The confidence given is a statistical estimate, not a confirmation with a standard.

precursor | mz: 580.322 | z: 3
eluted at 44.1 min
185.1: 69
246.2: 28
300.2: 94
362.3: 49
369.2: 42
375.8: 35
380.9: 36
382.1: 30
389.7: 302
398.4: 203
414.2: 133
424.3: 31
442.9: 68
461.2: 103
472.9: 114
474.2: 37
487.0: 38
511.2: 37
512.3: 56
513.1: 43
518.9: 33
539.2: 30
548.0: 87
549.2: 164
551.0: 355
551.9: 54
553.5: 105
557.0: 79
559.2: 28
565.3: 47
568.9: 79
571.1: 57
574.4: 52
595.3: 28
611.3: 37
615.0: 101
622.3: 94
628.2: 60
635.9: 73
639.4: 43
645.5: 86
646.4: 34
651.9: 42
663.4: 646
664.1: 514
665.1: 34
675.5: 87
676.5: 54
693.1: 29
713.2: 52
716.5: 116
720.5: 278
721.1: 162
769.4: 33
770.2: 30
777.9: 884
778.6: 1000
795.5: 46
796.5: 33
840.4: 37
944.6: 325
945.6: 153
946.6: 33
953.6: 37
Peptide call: ALDNPQRPMAAIVAGSK
Confidence: 0.99
Elemental formula: C74H127N23O23S
Theoretical neutral mass: 1737.9196 Da
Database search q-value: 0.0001
Residues the ladder does not order: A1-L2, A11-I12, A14-K17
Fragment matches:
b2	185.1
b3	300.2
y4	362.3
b7(2+)	398.4
b4	414.2
y9(2+)	424.3
y5	461.2
y10(2+)	472.9
b5	511.2
b9(2+)	512.3
b10(2+)	548.0
y11(2+)	551.0
y12(2+)	615.0
b6-NH3	622.3
b6	639.4
y7	645.5
y7 13C	646.4
y13(2+)	663.4
y8	716.5
y14(2+)	720.5
y15(2+)	777.9
b7	795.5
y10	944.6
y10 13C	945.6

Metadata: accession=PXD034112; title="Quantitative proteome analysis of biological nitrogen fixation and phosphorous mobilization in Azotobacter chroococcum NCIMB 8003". Label-free quantitative proteomics of the free-living diazotroph Azotobacter chroococcum grown under nitrogen-fixing (diazotrophic) and/or phosphorus-mobilizing conditions. Cells were sampled at matched growth and consumption rates to compare proteome changes between conditions. The dataset was later reanalysed to test how statistical methods affect functional enrichment. Experimental condition: organism: Azotobacter chroococcum; strain: NCIMB 8003; material: cells. Proteins were subjected to digestion with trypsin. MS/MS on Orbitrap Fusion, fragmentation by CID. MS2 resolution: low (0.5 m/z tolerance).